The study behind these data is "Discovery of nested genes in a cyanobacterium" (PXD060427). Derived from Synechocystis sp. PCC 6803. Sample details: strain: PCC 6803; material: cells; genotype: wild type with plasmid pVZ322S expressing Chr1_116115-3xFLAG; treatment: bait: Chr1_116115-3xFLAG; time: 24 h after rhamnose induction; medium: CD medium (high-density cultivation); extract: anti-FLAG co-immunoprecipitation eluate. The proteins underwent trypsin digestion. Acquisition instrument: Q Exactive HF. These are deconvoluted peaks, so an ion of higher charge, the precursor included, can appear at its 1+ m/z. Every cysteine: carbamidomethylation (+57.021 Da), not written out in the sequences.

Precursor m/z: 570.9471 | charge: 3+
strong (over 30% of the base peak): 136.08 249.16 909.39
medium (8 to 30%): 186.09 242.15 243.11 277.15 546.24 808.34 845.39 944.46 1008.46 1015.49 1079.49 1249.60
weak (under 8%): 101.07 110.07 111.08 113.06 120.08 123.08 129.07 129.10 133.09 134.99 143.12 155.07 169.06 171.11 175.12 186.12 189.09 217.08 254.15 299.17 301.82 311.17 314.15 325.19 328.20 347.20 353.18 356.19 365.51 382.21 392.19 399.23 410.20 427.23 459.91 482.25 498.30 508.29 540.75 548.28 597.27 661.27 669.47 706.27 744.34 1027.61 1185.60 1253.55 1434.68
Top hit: YIGQGLAVTFDHM(ox)SR
Confidence in the match: near certain
PTMs: oxidation on M13
Calculated mass: 1709.8195 Da
Intensity explained: 82%
Bonds covered: 9 of 14
Protein match: NAD(P)H-quinone oxidoreductase subunit I (ndhI, P26525)
Protein positions: 22-36
Taxon: Synechocystis sp.
Measured neutral mass: 1709.819 Da
Fragment ions: 101.07: imm. Q, 110.07: imm. H, 120.08: imm. F, 136.08: imm. Y, 143.12: IG-CO internal, 171.11: IG internal, 175.12: y1, 186.09: GQ internal, 242.15: GLA internal, 243.11: GQG internal, 249.16: a2, 277.15: b2, 299.17: IGQ internal, 356.19: IGQG internal, 482.25: y4-CH4SO, 546.24: y4, 597.27: y5-CH4SO, 661.27: y5, 744.34: y6-CH4SO, 808.34: y6, 845.39: y7-CH4SO, 909.39: y7, 944.46: y8-CH4SO, 1008.46: y8, 1015.49: y9-CH4SO, 1079.49: y9, 1185.60: y11-CH4SO, 1249.60: y11, 1434.68: y13